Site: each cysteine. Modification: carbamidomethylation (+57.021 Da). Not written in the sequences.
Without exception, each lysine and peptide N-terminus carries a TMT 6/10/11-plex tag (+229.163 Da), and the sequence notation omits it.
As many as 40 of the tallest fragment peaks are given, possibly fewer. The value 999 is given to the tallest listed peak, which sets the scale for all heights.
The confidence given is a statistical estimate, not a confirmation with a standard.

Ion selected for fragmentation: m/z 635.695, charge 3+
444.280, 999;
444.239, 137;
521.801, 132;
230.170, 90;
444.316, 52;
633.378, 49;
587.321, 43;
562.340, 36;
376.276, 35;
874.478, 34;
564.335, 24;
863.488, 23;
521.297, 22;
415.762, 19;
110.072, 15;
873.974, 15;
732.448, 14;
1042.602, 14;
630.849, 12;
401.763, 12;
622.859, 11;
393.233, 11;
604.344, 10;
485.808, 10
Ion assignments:
b5++: 521.801
whole tag: 230.170
y4: 633.378
b6++: 587.321
y3: 562.340
y1: 376.276
y6: 863.488
b3++: 415.762
y5: 732.448
b5: 1042.602
First choice: EKNPDMVAGEK, 0.99
Mods: only the fixed ones; Chemical formula: C74[13C]12H144N17[15N]3O25S; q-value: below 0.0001; Protein: Eukaryotic translation initiation factor 2 subunit 2 (Eif2s2, A6KI11); Protein positions: 189-199; Observed mass: 1904.063 Da

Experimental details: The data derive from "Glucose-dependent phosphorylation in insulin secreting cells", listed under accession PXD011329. The sample was obtained from Rattus norvegicus. The sample: strain: INS-1E; material: cell lysate; medium: Krebs-Ringer bicarbonate HEPES buffer; multiplexed conditions: high glucose 16.7 mM and low glucose 2.5 mM at 5, 30 and 60 min. The digest was prepared with trypsin. The instrument in this experiment was LTQ Orbitrap Elite.